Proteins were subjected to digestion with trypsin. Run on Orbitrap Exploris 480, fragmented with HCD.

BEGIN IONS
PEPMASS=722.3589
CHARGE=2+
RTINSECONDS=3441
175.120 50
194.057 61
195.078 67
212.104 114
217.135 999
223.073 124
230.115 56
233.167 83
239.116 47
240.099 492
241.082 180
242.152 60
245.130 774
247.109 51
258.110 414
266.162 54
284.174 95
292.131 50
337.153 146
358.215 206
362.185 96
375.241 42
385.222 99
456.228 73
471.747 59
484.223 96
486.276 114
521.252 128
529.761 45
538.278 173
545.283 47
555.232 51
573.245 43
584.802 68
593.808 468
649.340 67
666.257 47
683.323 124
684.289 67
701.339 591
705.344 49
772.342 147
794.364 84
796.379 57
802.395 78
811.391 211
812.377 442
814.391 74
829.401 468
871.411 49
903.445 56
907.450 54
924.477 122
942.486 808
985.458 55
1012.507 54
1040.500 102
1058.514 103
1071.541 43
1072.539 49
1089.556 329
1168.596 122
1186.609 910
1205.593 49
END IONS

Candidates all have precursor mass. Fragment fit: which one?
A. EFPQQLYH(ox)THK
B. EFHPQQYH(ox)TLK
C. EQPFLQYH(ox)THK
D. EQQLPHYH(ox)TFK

It is C, EQPFLQYH(ox)THK. A count of matched b and y ions gives 6 for A, 0 for B, 12 for C and 3 for D.

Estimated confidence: 90%
Peak annotations: 284.17 y2+ +HK; 385.22 y3+ +T; 538.28 y4+ +H(ox); 701.34 y5+ +Y; 829.40 y6+ +Q; 942.49 y7+ +L; 471.75 y7++; 1089.56 y8+ +F; 545.28 y8++; 1186.61 y9+ +P; 593.81 y9++; 258.11 b2+ +EQ; 266.16 y2-H2O+; 521.25 y4-NH3+; 811.39 y6-H2O+; 812.38 y6-NH3+; 924.48 y7-H2O+; 1071.54 y8-H2O+; 1168.60 y9-H2O+; 584.80 y9-H2O++; 240.10 b2-H2O+; 241.08 b2-NH3+; 337.15 b3-H2O+; 484.22 b4-H2O+; 230.12 a2+; 217.14 internal-PF-CO; 239.12 internal-TH; 242.15 internal-LQ; 245.13 internal-PF; 292.13 internal-QY; 358.22 internal-PFL; 486.28 internal-QPFL; 555.23 internal-YH(ox)TH; 649.34 internal-PFLQY; 802.40 internal-PFLQYH(ox); 1072.54 y8-H2O+ isotope